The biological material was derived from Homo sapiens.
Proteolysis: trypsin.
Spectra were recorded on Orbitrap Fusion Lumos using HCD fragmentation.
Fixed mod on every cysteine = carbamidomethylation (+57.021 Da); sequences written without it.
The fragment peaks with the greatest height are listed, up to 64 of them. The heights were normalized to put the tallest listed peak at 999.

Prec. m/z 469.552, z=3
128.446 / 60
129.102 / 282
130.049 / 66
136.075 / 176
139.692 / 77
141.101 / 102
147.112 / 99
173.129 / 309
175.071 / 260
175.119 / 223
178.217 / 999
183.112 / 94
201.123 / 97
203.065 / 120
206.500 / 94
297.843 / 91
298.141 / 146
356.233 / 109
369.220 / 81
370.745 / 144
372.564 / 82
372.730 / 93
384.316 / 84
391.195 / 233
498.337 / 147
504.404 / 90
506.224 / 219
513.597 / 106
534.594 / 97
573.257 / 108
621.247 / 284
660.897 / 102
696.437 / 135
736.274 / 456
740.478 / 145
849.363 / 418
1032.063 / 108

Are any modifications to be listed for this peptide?
Yes. Modification(s): a diglycine remnant of ubiquitin on K4.

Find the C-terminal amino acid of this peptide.
R (arginine).

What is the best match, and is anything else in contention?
{"DSIK[+114.0429]LDDDSER": "99%"}

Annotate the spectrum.
175.119	y1
391.195	y3
506.224	y4
621.247	y5
736.274	y6
849.363	y7
203.065	b2
298.141	b3-18
175.071	a2